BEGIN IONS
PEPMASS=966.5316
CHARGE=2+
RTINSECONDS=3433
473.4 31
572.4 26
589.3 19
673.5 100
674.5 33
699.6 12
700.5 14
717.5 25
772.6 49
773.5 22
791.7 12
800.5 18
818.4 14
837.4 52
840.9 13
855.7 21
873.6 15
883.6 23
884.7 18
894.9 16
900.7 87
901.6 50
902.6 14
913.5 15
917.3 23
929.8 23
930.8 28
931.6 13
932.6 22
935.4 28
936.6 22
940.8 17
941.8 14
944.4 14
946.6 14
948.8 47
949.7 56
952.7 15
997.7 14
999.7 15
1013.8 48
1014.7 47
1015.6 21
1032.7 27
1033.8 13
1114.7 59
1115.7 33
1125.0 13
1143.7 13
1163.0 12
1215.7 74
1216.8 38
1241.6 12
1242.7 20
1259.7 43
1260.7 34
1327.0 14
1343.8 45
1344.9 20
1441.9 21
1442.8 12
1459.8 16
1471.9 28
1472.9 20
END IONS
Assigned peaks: {"y4": 473.4, "y5": 572.4, "b5": 589.3, "y6": 673.5, "y6 isotope": 674.5, "b6-NH3": 700.5, "b6": 717.5, "y7": 772.6, "y7 isotope": 773.5, "b7-H2O or y14++": 800.5, "b7": 818.4, "y8-NH3": 883.6, "y8": 900.7, "y8 isotope": 901.6, "y9": 1013.8, "b9": 1032.7, "b9 isotope": 1033.8, "y10": 1114.7, "y10 isotope": 1115.7, "b10-NH3": 1143.7, "y11": 1215.7, "y11 isotope": 1216.8, "b11-H2O": 1241.6, "b11-NH3": 1242.7, "b11": 1259.7, "b11 isotope": 1260.7, "y12": 1343.8, "y12 isotope": 1344.9, "b13-H2O": 1441.9, "b13": 1459.8, "y13": 1471.9, "y13 isotope": 1472.9}
Suggested sequence: FGQQQQTTLQVTVNVIK, secure
Mods: none | Molecular formula: C85H142N24O27 | Calculated monoisotopic mass: 1931.0476 Da | Precursor error: +0.5 ppm | Explained intensity: 62% | Source protein: Triple functional domain protein (Trio, Q0KL02) | Residues: 713-729 | Species: Mus musculus | Observed mass: 1931.049 Da

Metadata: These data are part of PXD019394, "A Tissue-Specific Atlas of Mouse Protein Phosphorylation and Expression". Source organism: Mus musculus. The sample: run type: fraction series; material: brain; extract: whole proteome, in-gel tryptic digest; fraction: 2. Peptides were generated by digestion with trypsin. Instrument: LTQ Orbitrap, CID. Fragment masses are of low resolution, good to about 0.5 m/z.